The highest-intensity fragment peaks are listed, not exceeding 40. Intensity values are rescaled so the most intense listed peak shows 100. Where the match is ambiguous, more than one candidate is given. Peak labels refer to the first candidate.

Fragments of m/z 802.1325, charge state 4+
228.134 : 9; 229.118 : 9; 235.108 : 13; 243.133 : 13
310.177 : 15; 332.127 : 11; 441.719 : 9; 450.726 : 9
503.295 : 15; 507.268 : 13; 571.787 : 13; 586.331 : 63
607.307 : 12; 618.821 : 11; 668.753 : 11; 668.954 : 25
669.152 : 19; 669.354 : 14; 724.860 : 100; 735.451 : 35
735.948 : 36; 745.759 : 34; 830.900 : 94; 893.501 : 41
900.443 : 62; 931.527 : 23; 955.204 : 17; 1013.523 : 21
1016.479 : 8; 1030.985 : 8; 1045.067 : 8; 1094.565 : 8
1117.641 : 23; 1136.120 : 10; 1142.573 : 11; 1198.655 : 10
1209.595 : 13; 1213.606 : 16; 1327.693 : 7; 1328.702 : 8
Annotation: 503.295 -> y5; 618.821 -> y11(2+); 724.860 -> y13(2+); 830.900 -> y15(2+); 235.108 -> b2; 228.134 -> internal GAV
Plausible peptides:
1. SFLGNDDIGNLDGQVPDPDDLARYDTGAVR, possible, 60%
Measured neutral mass: 3204.501 Da

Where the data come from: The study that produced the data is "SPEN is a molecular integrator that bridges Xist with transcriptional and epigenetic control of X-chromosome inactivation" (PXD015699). Biological source: Mus musculus. Proteolytic enzyme: trypsin. Peptides were fragmented with HCD and the spectra were recorded on Q Exactive HF-X.